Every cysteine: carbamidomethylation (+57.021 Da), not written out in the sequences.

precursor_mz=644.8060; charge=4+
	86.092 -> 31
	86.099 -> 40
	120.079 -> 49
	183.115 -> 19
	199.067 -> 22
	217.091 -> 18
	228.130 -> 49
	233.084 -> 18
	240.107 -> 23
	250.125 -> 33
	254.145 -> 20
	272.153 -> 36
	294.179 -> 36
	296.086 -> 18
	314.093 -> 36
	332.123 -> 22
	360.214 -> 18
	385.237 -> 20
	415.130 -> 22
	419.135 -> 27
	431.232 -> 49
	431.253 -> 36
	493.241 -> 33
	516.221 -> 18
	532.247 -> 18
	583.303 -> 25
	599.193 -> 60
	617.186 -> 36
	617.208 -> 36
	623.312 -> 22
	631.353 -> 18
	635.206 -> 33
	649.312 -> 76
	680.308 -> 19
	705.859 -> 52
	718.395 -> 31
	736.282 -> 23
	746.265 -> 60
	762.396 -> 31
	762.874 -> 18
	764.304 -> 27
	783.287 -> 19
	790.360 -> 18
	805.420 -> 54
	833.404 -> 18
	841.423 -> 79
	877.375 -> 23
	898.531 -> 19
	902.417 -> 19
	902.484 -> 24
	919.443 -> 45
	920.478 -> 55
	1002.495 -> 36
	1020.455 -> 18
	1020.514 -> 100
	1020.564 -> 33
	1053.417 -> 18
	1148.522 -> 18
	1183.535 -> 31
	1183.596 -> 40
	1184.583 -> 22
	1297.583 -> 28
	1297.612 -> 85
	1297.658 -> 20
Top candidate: ESSEDSFLSAIINYTNSSTVHFK (99%)
Modified residues: none
Calculated mass: 2575.2078 Da
Precursor mass error: -5.0 ppm
Backbone bonds with an ion: 12 of 22
Neutral mass: 2575.195 Da
Marked peaks: 294.179: y2 +FK, 431.232: y3 +H, 631.353: y5 +TV, 718.395: y6 +S, 805.420: y7 +S, 1020.514: y9 +TN, 1183.596: y10 +Y, 1297.612: y11 +N, 649.312: y11 2+, 705.859: y12 2+ +I, 762.396: y13 2+ +I, 841.423: y15 2+ +SA, 635.206: b6, 1053.417: b10, 1002.495: y9-H2O, 617.208: b6-H2O, 1148.522: b11-H2O, 120.079: imm(F)

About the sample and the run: Species sampled: Homo sapiens. The sample: strain: induced pluripotent stem cell line 606A1, passage 46; material: cell lysate. Proteolysis was carried out with trypsin. Instrument of acquisition: TripleTOF 5600.